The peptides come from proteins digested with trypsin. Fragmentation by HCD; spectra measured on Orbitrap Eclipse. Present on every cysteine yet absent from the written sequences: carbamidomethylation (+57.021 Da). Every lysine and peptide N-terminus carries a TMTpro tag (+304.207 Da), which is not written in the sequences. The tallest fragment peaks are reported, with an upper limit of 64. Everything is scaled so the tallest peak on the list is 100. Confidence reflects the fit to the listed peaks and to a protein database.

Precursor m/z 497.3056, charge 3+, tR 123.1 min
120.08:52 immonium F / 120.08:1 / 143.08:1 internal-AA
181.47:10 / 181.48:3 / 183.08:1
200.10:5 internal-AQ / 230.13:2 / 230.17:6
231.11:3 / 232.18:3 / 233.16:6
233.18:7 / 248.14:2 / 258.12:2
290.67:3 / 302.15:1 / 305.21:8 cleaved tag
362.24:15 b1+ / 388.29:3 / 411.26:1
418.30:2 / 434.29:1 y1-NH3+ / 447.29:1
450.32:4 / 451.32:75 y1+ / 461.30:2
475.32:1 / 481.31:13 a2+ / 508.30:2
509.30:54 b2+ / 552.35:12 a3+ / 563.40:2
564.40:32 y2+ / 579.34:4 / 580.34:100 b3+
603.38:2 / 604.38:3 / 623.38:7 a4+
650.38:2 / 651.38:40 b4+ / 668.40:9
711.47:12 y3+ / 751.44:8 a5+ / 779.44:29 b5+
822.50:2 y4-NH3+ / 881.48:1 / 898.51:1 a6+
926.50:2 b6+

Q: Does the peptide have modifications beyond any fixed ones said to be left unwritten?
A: No, none.

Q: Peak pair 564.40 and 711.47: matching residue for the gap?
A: Subtraction gives 147.07, which matches the residue mass of phenylalanine (F) (147.07).

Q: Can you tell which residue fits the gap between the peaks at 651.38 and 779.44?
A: Spacing 128.06 -> glutamine (Q), residue mass 128.06.

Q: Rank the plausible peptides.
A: GFAAQFIK
Assignment confidence: 0.99

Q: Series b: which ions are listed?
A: b1, b2, b3, b4, b5 and b6.

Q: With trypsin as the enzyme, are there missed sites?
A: None were missed.

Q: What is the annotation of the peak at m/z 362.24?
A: It is b1+ at m/z 362.24: the first residue (G), charge 1+.

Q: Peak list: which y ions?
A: y1, y2 and y3.